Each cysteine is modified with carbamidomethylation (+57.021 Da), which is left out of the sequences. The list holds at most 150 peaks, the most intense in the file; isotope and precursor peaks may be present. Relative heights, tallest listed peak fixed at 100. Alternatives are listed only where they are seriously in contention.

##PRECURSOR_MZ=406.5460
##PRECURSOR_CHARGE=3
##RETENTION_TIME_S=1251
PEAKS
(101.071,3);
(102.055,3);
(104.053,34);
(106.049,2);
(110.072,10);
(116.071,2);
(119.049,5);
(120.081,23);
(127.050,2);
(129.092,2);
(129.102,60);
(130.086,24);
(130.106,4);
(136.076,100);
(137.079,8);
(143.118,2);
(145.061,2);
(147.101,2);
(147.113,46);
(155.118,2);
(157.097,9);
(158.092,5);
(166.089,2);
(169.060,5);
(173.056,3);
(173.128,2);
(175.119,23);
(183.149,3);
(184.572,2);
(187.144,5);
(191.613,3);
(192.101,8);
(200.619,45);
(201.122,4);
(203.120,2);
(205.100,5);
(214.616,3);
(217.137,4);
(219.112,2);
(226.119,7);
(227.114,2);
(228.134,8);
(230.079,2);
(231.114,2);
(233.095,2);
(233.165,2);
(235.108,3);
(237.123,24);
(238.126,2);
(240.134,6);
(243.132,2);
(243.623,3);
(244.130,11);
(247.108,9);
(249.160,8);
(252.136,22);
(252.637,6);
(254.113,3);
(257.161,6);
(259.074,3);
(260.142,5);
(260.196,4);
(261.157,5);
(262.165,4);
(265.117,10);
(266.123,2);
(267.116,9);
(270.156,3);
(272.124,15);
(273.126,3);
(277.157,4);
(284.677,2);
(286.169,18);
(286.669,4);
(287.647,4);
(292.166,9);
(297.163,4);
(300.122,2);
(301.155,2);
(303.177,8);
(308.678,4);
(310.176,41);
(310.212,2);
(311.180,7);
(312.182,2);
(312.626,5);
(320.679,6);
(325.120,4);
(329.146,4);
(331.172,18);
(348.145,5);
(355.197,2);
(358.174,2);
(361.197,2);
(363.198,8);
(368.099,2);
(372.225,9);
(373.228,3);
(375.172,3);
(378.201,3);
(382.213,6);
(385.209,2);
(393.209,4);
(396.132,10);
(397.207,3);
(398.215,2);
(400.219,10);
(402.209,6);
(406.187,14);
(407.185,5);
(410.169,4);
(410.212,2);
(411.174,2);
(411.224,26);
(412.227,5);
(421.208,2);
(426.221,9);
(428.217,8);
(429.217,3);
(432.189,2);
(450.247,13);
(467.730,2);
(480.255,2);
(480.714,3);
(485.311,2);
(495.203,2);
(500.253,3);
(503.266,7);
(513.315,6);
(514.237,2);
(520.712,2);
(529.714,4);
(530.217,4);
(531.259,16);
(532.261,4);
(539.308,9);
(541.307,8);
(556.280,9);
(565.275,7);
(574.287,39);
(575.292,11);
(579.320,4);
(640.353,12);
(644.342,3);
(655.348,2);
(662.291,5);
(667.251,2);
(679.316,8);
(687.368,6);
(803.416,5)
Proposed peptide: MKDGVIYTYK (99%)
Molecular formula: C56H88N12O16S | Precursor error: -0.0 ppm | Cleavages seen: 8 of 9 | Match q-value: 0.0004
Explained peaks: 104.053 immonium M, 129.102 y1-H2O, 130.086 y1-NH3, 130.106 y1-H2O 13C, 136.076 immonium Y, 137.079 immonium Y 13C, 147.113 y1, 260.142 b2, 272.124 internal DGV, 273.126 internal DGV 13C, 287.647 y4^2, 292.166 y2-H2O, 310.176 y2, 311.180 y2 13C, 312.182 y2 13C2, 375.172 b3, 378.201 internal IYT, 385.209 y6-NH3^2, 393.209 y3-H2O, 400.219 internal KDGV, 411.224 y3, 412.227 y3 13C, 432.189 b4, 503.266 a5, 514.237 b5-NH3, 531.259 b5, 532.261 b5 13C, 556.280 y4-H2O, 574.287 y4, 575.292 y4 13C, 644.342 b6, 687.368 y5

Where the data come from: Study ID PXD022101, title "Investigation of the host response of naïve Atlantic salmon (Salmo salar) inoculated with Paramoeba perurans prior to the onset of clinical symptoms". The sample was sourced from Salmo salar. enzyme=trypsin. Measured on Q Exactive (HCD).